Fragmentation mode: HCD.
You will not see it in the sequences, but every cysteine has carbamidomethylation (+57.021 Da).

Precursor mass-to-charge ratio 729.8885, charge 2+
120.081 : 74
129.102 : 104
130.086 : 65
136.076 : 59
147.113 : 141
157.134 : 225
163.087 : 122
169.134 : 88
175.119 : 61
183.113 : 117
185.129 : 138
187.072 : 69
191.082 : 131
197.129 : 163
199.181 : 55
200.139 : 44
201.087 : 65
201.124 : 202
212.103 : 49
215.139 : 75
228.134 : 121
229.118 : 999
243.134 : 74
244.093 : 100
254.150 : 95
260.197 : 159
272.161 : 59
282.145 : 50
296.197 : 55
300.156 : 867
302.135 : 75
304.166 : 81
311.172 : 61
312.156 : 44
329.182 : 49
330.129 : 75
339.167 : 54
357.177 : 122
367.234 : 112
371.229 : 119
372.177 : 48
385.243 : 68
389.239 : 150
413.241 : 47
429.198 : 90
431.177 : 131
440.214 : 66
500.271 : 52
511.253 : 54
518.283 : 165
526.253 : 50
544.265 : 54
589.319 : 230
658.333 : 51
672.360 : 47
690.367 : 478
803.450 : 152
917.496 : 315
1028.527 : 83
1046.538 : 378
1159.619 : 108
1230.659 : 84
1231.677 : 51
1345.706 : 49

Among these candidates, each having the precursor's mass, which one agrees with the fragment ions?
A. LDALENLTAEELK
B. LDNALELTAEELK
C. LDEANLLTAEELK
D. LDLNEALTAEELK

Best fit: A
Matched b and y fragment ions: 14 for A, 10 for B, 11 for C and 10 for D.

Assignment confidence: 99%
Explained peaks: y1 (147.11), y2 (260.20), y3 (389.24), y4 (518.28), y5 (589.32), y6 (690.37), y7 (803.45), y8 (917.50), y9 (1046.54), y10 (1159.62), y11 (1230.66), b2 (229.12), b3 (300.16), b4 (413.24), y1-H2O (129.10), y1-NH3 (130.09), y3-H2O (371.23), y4-H2O (500.27), y6-H2O (672.36), y9-H2O (1028.53), b3-H2O (282.15), a2 (201.12), a3 (272.16), a4 (385.24), int AL-CO (157.13), int AL (185.13), int DA (187.07), int LT-H2O (197.13), int NL-CO (200.14), int AE (201.09), int LT (215.14), int NL (228.13), int LE (243.13), int EN (244.09), int TAE (302.14), int NLT-H2O (311.17), int NLT (329.18), int AEE (330.13), int LEN-H2O (339.17), int LEN (357.18), int EEL (372.18), int DALE (429.20), int TAEE (431.18)